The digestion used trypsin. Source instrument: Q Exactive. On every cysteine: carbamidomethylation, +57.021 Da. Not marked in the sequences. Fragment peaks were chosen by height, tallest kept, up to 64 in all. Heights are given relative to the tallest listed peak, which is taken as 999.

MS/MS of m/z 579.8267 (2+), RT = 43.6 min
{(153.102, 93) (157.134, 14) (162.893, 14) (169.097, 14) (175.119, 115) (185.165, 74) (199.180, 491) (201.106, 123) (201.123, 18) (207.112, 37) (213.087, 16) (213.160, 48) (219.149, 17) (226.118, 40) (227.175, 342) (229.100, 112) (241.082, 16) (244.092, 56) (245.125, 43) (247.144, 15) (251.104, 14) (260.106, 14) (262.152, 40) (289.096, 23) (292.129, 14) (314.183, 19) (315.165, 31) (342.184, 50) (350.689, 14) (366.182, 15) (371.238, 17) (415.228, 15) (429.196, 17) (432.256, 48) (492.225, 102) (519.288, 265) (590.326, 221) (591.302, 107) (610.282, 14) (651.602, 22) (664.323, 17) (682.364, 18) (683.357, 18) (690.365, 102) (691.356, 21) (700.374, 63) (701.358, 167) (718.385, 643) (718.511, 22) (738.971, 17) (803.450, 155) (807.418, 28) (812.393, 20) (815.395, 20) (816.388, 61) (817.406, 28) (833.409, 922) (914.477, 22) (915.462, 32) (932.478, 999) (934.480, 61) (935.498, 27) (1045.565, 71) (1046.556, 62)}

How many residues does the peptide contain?
Number of residues: 11.

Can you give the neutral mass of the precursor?
A neutral mass of 1157.639 Da follows from (m/z − 1.00728) × 2.

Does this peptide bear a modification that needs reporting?
No, none.

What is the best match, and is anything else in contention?
ILVDQASGLSR
Conf.: high

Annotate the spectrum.
932.478 y9, 833.409 y8, 718.385 y7, 199.180 a2, 227.175 b2, 519.288 y5, 590.326 y6, 701.358 y7-NH3, 175.119 y1, 185.165 internal LV-CO, 1045.565 y10, 700.374 y7-H2O, 816.388 y8-NH3, 244.092 internal DQ, 432.256 y4, 213.160 internal LV, 245.125 y2-NH3, 262.152 y2, 815.395 y8-H2O, 201.123 internal LS, 415.228 y4-NH3, 350.689 y7-H2O 2+
Likely co-fragmented peptide: GAPMLVVCQGK/2 at m/z 580.30, with 226.118 b3, 492.225 y4, 690.365 y6, 934.480 y8